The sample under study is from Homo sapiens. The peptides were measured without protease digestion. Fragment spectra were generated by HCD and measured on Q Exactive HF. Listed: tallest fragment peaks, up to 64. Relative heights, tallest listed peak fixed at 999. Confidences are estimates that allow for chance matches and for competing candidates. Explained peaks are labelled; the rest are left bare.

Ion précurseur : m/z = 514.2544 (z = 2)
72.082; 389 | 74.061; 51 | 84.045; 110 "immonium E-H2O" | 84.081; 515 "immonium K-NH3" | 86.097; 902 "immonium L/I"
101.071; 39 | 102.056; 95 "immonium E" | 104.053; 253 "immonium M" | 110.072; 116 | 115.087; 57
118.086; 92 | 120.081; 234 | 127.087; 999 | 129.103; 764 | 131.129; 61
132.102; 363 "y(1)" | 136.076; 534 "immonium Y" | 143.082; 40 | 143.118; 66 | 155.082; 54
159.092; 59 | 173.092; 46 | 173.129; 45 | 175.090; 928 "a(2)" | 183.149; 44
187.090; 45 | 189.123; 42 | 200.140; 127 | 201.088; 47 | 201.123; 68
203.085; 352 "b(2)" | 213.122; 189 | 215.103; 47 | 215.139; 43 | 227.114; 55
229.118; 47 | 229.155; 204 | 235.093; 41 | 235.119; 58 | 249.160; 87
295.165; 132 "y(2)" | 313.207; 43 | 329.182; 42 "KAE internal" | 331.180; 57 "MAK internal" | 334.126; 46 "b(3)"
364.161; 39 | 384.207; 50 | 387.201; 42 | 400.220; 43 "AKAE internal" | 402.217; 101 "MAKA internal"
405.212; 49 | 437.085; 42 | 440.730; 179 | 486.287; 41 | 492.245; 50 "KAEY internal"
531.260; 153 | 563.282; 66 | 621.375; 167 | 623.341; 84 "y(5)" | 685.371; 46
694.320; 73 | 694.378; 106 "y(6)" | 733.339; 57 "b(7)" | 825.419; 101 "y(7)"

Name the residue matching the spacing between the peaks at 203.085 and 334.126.
They sit 131.041 apart, and that matches methionine (M) (residue mass 131.040).

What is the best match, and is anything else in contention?
AMMAKAEYL, very strong